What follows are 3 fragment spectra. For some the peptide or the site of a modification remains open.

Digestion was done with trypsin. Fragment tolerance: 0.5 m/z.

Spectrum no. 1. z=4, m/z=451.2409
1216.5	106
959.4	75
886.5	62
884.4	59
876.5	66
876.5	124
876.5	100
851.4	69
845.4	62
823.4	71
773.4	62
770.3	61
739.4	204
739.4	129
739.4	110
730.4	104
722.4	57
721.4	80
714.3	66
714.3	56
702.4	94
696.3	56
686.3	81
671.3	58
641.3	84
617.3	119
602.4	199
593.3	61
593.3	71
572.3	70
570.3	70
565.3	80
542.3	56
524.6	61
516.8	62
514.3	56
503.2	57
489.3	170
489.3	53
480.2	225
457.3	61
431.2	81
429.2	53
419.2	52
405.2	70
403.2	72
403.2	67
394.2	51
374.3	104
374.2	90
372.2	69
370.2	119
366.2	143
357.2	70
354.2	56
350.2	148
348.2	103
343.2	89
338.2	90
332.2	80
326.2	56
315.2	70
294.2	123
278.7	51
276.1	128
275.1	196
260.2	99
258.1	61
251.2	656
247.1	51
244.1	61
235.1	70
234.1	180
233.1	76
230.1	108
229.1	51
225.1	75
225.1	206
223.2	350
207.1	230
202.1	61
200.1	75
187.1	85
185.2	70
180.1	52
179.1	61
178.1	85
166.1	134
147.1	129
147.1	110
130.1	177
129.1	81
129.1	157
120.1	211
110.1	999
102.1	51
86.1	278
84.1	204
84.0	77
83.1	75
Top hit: YSVVGSM[Oxidation]QAFKSIGAIK
Estimated confidence: probable, 85%
Modified residues: oxidation on M7
Chemical formula: C81H132N20O24S
Precursor error: -5.5 ppm
Peak annotations:
| m/z | ion |
|---|---|
| 251.2 | b2 |
| 223.2 | a2 |
| 86.1 | Imm-L/I |
| 120.1 | Imm-F |
| 130.1 | y1-NH3 |
| 129.1 | y1-H2O |
| 350.2 | b3 |
| 147.1 | y1 |
| 370.2 | y4-H2O |
| 260.2 | y2 |
| 431.2 | b4-H2O |
| 332.2 | b3-H2O |
| 233.1 | b2-H2O |
| 593.3 | b6 |

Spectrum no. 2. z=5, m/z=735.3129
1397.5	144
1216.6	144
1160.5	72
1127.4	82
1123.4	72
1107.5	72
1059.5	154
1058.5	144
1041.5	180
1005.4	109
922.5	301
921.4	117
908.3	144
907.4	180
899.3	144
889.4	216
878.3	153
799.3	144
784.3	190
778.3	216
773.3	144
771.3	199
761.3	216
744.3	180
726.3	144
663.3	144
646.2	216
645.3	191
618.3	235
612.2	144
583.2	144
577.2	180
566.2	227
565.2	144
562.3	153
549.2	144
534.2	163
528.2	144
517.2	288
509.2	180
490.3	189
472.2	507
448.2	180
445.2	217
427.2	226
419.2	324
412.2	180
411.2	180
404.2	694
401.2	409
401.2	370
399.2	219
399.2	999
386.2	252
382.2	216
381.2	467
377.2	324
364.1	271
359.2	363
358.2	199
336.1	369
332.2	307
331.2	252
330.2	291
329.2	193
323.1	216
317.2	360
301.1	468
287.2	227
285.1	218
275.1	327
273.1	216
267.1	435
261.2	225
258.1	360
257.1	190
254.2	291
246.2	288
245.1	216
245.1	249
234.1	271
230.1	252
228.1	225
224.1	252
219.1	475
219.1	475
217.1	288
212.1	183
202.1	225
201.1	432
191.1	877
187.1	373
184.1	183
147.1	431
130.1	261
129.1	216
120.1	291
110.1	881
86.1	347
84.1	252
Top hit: NFHYTDENGNGTTINC[Carbamidomethyl]GGSTNSDGTHSSNGTNTLK
Estimated confidence: uncertain, 55%
Close rivals: NFHYTDENGNGTTINC[Carbamidomethyl]GGSTNSNGTHSSN[Deamidated]GTNTLK (outside chance, 15%); NFHYTDENGNGTTINC[Carbamidomethyl]GGSTNSN[Deamidated]GTHSSNGTNTLK (outside chance, 10%)
Peak annotations (top candidate):
| m/z | ion |
|---|---|
| 399.2 | b3 |
| 110.1 | Imm-H |
| 381.2 | b3-H2O |
| 147.1 | y1 |
| 317.2 | y6^2 |
| 86.1 | Imm-L/I |
| 332.2 | b5^2 |
| 120.1 | Imm-F |
| 234.1 | a2 |
| 130.1 | y1-NH3 |
| 245.1 | b2-NH3 |
| 646.2 | b5-NH3 |
| 761.3 | b6-NH3 |
| 778.3 | b6 |
| 129.1 | y1-H2O |
| 889.4 | y18^2 or b7-H2O |
| 645.3 | b5-H2O |
| 907.4 | b7 |
| 1041.5 | y10-NH3 |
| 562.3 | b4 |
| 1058.5 | y10 |
| 663.3 | b5 |
| 726.3 | b13^2 |
| 1216.6 | y12 |
| 921.4 | y9 |

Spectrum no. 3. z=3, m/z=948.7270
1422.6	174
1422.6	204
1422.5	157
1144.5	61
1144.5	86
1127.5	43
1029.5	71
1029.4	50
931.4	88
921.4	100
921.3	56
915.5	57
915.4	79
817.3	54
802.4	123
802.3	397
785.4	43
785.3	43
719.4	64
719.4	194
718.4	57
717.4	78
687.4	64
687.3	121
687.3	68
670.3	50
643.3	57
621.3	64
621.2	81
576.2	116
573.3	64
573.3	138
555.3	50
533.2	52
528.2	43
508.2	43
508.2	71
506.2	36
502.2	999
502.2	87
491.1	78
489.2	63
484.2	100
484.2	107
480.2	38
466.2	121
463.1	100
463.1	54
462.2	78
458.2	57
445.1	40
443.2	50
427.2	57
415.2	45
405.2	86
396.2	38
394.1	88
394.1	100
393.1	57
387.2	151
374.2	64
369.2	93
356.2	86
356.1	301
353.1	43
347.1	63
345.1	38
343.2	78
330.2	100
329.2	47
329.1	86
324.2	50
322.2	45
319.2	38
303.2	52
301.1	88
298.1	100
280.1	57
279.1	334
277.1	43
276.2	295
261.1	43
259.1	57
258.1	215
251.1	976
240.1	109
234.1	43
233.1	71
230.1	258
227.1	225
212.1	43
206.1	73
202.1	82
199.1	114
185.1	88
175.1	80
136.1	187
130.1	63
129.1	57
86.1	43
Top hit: none found